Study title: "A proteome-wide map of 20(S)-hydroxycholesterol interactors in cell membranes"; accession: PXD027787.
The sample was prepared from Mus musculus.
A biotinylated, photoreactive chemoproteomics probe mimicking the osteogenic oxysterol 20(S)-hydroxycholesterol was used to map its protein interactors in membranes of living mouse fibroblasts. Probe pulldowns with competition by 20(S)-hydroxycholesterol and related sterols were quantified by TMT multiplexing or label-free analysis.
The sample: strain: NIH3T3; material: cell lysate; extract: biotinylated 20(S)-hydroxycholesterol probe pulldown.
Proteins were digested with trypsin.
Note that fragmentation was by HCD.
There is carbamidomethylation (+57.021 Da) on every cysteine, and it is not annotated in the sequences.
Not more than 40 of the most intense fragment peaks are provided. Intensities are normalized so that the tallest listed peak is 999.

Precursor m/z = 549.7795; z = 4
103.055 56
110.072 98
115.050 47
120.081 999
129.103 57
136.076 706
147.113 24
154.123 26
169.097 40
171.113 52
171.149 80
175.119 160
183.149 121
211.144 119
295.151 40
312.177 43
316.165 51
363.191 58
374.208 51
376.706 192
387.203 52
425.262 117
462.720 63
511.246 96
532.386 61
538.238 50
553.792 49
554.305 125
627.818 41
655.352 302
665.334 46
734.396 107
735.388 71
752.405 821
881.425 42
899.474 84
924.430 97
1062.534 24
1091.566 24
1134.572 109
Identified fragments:
y1 175.119
y2 312.177
y3 425.262
y4 554.305
y5 655.352
y6 752.405
y6^2 376.706
y7 899.474
y8 1062.534
b4 538.238
b8 924.430
b8^2 462.720
b9^2 511.246
b10 1134.572
y2-17 295.151
y6-18 734.396
int. PA 169.097
int. PL-28 183.149
int. PL 211.144
int. PAF 316.165
int. PLY 374.208
int. PAFA 387.203
imm(H) 110.072
imm(F) 120.081
imm(Y) 136.076
Proposed sequence: (carb)-NKDHPAFAPLYFPTELHR, likely, 80% or anything else, long shot, 20%